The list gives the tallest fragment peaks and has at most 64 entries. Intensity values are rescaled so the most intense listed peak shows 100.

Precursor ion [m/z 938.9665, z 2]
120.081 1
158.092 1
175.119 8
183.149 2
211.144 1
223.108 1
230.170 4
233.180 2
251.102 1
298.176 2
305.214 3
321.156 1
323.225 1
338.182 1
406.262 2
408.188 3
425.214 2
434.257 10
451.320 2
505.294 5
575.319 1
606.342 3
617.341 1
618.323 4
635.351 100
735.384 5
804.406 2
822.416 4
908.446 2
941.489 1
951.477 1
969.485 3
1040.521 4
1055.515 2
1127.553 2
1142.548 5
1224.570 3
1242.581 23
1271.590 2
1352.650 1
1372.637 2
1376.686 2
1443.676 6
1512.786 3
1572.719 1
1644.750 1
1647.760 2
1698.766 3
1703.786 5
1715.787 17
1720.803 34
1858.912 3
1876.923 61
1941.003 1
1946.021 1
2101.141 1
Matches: {"(tmtpro)-EATESFASDPISYR": "99%"}
Modifications: a TMTpro tag on the N-terminus | Calculated monoisotopic mass: 1875.9175 Da | Mass error: +0.5 ppm | Share of listed intensity explained: 77% | Protein match: Pyruvate kinase (PKM, A0A9F2Q4F9) | Observed mass: 1875.918 Da | Residues the ladder does not order: P10-I11
Assigned peaks:
- 120.08: immonium F
- 158.09: y1-NH3
- 175.12: y1
- 183.15: PI-CO internal
- 211.14: PI internal
- 223.11: SY-CO internal
- 251.10: SY internal
- 298.18: PIS internal
- 305.21: whole tag
- 321.16: y2-NH3
- 338.18: y2
- 406.26: a1
- 408.19: y3-NH3
- 425.21: y3
- 434.26: b1
- 505.29: b2
- 606.34: b3
- 617.34: y5-H2O
- 618.32: y5-NH3
- 635.35: y5
- 735.38: b4
- 804.41: b5-H2O
- 822.42: b5
- 908.45: y8
- 941.49: a6
- 951.48: b6-H2O
- 969.49: b6
- 1040.52: b7
- 1055.52: y9
- 1127.55: b8
- 1142.55: y10
- 1224.57: b9-H2O
- 1242.58: b9
- 1271.59: y11
- 1372.64: y12
- 1443.68: y13
- 1876.92: p

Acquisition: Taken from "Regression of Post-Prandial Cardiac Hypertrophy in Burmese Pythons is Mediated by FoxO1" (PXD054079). organism=Python bivittatus. Sample conditions: material: heart ventricle tissue; mixed: pooled feeding timepoints (TMT multiplex). Digestion: trypsin. Which instrument? Q Exactive HF-X. Charge deconvolution was applied to those fragments whose charge was readable.